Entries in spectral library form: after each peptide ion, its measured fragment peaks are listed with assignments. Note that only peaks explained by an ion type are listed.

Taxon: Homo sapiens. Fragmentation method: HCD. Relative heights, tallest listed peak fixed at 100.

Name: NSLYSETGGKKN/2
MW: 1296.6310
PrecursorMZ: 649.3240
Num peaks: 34
115.0505 2 y1-H2O
136.0755 21 Y immonium
173.1281 4 SL-CO internal
174.0872 21 a2
184.0721 7 b2-H2O
201.1242 4 SL internal
202.0821 46 b2
233.0941 2 YS-H2O internal
249.1593 8 LY-CO internal
251.1029 2 YS internal
277.1547 4 LY internal
287.1712 15 a3
297.1553 30 b3-H2O
315.1657 69 b3
346.1759 2 SLY-H2O internal
364.1861 2 SLY internal
389.2508 6 y3
446.2717 6 y4
478.2300 5 b4
492.2451 5 y9²⁺
503.2932 15 y5
548.7866 7 y10²⁺
583.2944 4 b11²⁺
592.3007 6 y11²⁺
604.3406 33 y6
640.3167 6 parent-H2O²⁺
715.3688 4 y7-H2O
733.3814 19 y7
802.4053 6 y8-H2O
803.3955 2 y8-NH3
820.4145 97 y8
965.4654 7 y9-H2O
983.4792 100 y9
1096.5599 26 y10
How sure: almost certain

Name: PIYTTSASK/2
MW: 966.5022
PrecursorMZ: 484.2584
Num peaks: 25
159.0771 3 SA internal
161.0924 2 TS-CO internal
171.0771 10 TS-H2O internal
183.1495 100 a2
185.0925 8 TT-H2O internal
189.0874 3 TS internal
203.1033 3 TT internal
211.1444 20 b2
216.1343 12 y2-H2O
234.1452 32 y2
237.1236 10 YT-CO internal
246.1085 3 SAS internal
247.1082 9 YT-H2O internal
265.1186 7 YT internal
305.1825 14 y3
374.2068 4 b3
392.2154 21 y4
475.2528 3 b4
493.2656 15 y5
576.3037 3 b5
594.3087 20 y6
739.3633 3 y7-H2O
757.3735 38 y7
852.4430 3 y8-H2O
870.4641 10 y8
How sure: almost certain

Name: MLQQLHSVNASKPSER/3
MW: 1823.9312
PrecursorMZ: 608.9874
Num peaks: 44
110.0722 6 H immonium
175.1196 13 y1
216.1348 7 SK internal
217.1377 87 a2
242.1507 7 LQ internal
244.6273 6 y4²⁺
245.1325 18 b2
251.1512 7 LH internal
257.1254 8 QQ internal
352.1934 5 y6²⁺
370.2100 7 LQQ internal
373.1909 14 b3
391.1964 4 y3
444.7312 11 y8²⁺
488.2483 100 y4
501.2497 8 b4
527.6121 13 y14³⁺
537.7828 14 y10²⁺
565.3090 15 y15³⁺
597.3078 14 b5-NH3
603.3131 9 parent-NH3³⁺
606.3135 50 y11²⁺
614.3312 5 b5
616.3428 14 y5
662.8529 26 y12²⁺
703.3762 14 y6
717.8795 16 b13²⁺
718.3739 27 y13-NH3²⁺
726.8842 26 y13²⁺
751.3948 6 b6
774.4048 14 y7
781.9099 28 y14-H2O²⁺
782.4031 49 y14-NH3²⁺
790.9133 33 y14²⁺
838.4342 5 b7
838.9465 4 y15-NH3²⁺
847.4573 17 y15²⁺
847.9571 23 y15²⁺ iso1
888.4564 22 y8
987.5218 10 y9
1074.5583 22 y10
1122.5822 7 b10
1209.6099 6 b11
1211.6185 10 y11
How sure: almost certain

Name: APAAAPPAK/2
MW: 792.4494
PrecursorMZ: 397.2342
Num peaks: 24
115.0872 2 AA-CO internal
129.1028 13 y1-H2O
130.0867 4 y1-NH3
141.1027 79 a2
143.0823 3 AA internal
147.1134 12 y1
169.0977 82 b2
212.1401 2 a3
218.1511 4 y2
240.1346 28 b3
266.1511 11 APP internal
283.1771 9 a4
311.1725 20 b4
315.2033 14 y3
337.1860 3 AAPP internal
361.7145 96 y8²⁺
394.2481 9 y4-H2O
408.2252 4 PAAAP internal
412.2563 100 y4
483.2933 21 y5
554.3311 47 y6
576.3193 4 b7
625.3687 85 y7
722.4207 3 y8
How sure: almost certain

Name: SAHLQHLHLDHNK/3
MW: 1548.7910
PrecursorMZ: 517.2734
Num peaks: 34
110.0723 100 H immonium
129.1031 26 y1-H2O
130.0871 9 y1-NH3
131.0823 17 y2²⁺
147.1136 8 y1
223.1565 29 HL-CO internal
244.1302 10 y2-NH3
251.1516 52 HL internal
252.1102 14 HN internal
253.0938 15 DH internal
261.1574 23 y2
278.1263 26 b3-H2O
296.1370 37 b3
337.6740 7 b6²⁺
366.1793 17 HLD internal
379.2112 18 HLQ internal
382.1963 10 y6²⁺
398.2167 26 y3
409.2220 13 b4
464.5844 11 y11³⁺
480.2196 6 LDHN internal
503.2359 6 HLDH internal
513.2435 10 y4
537.2809 14 b5
576.8004 5 b10²⁺
608.3176 7 y5-H2O
609.3059 6 y5-NH3
626.3289 16 y5
627.8430 6 y10²⁺
646.3431 8 a6
674.3398 18 b6
745.3779 8 y6-H2O
763.3893 20 y6
787.4254 11 b7
How sure: almost certain